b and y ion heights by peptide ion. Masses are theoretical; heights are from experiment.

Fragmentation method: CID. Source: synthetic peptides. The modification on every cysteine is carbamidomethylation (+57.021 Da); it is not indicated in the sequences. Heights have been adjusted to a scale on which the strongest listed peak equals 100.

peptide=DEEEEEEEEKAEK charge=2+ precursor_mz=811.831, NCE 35
245.077 13 b2
276.155 8 y2
347.193 29 y3
374.119 18 b3
475.287 39 y4
496.233 2 y8²⁺
503.162 15 b4
560.754 7 y9²⁺
604.330 37 y5
625.275 38 y10²⁺
632.205 15 b5
674.257 2 b11²⁺
689.796 87 y11²⁺
733.373 47 y6
738.778 3 b12²⁺
754.318 100 y12²⁺
761.247 16 b6
862.415 62 y7
890.290 19 b7
991.458 82 y8
1019.332 21 b8
1120.500 82 y9
1148.375 29 b9
1249.543 41 y10
1276.470 5 b10
1347.507 27 b11
1378.586 15 y11
1476.550 53 b12

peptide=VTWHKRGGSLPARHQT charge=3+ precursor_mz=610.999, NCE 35
201.123 5 b2
248.124 2 y2
326.682 1 b5²⁺
355.191 41 y6²⁺
385.183 4 y3
387.203 2 b3
404.732 7 b6²⁺
411.733 1 y7²⁺
433.243 10 b7²⁺
455.249 2 y8²⁺
461.754 17 b8²⁺
505.270 9 b9²⁺
512.270 20 y10²⁺
524.262 11 b4
541.284 9 y4
561.812 96 b10²⁺
590.321 60 y11²⁺
645.857 6 b12²⁺
652.357 5 b5
654.368 31 y12²⁺
709.374 99 y6
722.898 67 y13²⁺
723.907 32 b13²⁺
792.437 22 b14²⁺
808.458 2 b6
815.937 100 y14²⁺
822.458 2 y7
856.466 5 b15²⁺
865.479 9 b7
866.461 9 y15²⁺
909.490 4 y8
922.501 12 b8
1009.533 1 b9
1023.533 5 y10
1122.617 13 b10

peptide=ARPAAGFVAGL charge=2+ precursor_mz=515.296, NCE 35
189.123 17 y2
228.146 9 b2
260.160 21 y3
336.185 2 b7²⁺
359.229 10 y4
385.719 36 b8²⁺
396.235 5 b4
421.238 93 b9²⁺
449.748 100 b10²⁺
467.272 10 b5
479.777 7 y10²⁺
506.297 45 y5
524.294 4 b6
563.319 4 y6
634.356 4 y7
671.362 24 b7
705.393 11 y8
770.431 72 b8
802.446 23 y9
841.468 50 b9
898.489 16 b10

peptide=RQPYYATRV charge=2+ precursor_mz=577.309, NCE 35
285.167 13 b2
518.770 100 b8²⁺
545.283 13 b4
708.346 20 b5
779.383 20 b6
869.452 40 y7
880.431 13 b7
997.510 33 y8

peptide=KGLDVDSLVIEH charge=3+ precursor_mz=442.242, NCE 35
156.077 2 y1
199.605 5 y3²⁺
249.140 33 y4²⁺
285.119 7 y2
299.208 1 b3
305.682 6 y5²⁺
314.669 5 b6²⁺
349.198 7 y6²⁺
358.185 7 b7²⁺
398.203 100 y3
406.711 9 y7²⁺
414.235 11 b4
414.727 46 b8²⁺
464.261 75 b9²⁺
497.272 97 y4
513.303 8 b5
520.803 10 b10²⁺
570.301 2 y10²⁺
585.324 4 b11²⁺
598.812 3 y11²⁺
610.356 4 y5
628.330 8 b6
697.388 13 y6
715.362 23 b7
812.415 2 y7
828.446 30 b8
927.515 3 b9

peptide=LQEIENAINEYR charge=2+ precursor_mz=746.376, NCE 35
242.150 22 b2
338.182 29 y2
371.193 33 b3
467.225 25 y3
484.277 19 b4
581.268 100 y4
613.319 13 b5
625.804 4 y10²⁺
689.833 10 y11²⁺
694.352 67 y5
727.362 8 b6
765.389 33 y6
798.399 19 b7
879.432 62 y7
911.483 27 b8
1008.474 98 y8
1025.526 8 b9
1121.559 48 y9
1154.569 16 b10
1250.601 84 y10
1317.632 8 b11